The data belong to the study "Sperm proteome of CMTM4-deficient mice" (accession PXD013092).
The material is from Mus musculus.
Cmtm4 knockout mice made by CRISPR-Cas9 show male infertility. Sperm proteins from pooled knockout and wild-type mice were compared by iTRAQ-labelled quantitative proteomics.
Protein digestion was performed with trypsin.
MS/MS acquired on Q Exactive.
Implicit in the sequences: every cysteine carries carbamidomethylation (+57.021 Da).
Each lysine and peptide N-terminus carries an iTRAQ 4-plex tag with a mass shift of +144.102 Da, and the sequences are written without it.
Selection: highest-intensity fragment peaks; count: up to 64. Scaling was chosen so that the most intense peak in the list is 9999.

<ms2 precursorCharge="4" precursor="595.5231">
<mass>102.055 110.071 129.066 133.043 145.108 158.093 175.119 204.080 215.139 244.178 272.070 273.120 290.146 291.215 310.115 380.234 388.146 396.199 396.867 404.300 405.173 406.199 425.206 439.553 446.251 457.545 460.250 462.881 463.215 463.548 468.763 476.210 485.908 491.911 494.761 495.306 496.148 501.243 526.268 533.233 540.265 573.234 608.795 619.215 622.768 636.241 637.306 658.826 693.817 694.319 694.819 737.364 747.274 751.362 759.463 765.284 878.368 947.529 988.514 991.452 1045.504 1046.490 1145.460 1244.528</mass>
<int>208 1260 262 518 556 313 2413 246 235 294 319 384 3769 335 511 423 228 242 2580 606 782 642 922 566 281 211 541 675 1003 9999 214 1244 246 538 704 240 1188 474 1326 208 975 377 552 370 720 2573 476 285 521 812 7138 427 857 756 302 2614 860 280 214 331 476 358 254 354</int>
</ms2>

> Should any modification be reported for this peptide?
The answer is no.

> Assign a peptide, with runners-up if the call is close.
1. VNKECCHGDLLECADDR	99%

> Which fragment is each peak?
102.055 [imm(E)] | 110.071 [imm(H)] | 133.043 [imm(C(cam))] | 145.108 [intact tag] | 158.093 [y1-NH3] | 175.119 [y1] | 244.178 [b1] | 273.120 [y2-NH3] | 290.146 [y2] | 310.115 [internal HGD] | 380.234 [b4²⁺] | 388.146 [y3-NH3] | 405.173 [y3] | 406.199 [b7³⁺] | 425.206 [b8³⁺] | 460.250 [b5²⁺] | 463.548 [b9³⁺] | 476.210 [y4] | 501.243 [b10³⁺] | 540.265 [b6²⁺] | 608.795 [b7²⁺] | 619.215 [y5-NH3] | 636.241 [y5] | 637.306 [b8²⁺] | 694.819 [b9²⁺] | 747.274 [y6-H2O] | 751.362 [b10²⁺] | 759.463 [b4] | 765.284 [y6] | 878.368 [y7] | 991.452 [y8]

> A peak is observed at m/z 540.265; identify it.
Identity of m/z 540.265: b6²⁺ - the first 6 residues (VNKECC), charge 2+.

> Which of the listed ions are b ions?
b1, b4, b5, b6, b7, b8, b9 and b10.

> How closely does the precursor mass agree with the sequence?
Theoretical m/z = 595.5237, thus error = -1.0 ppm.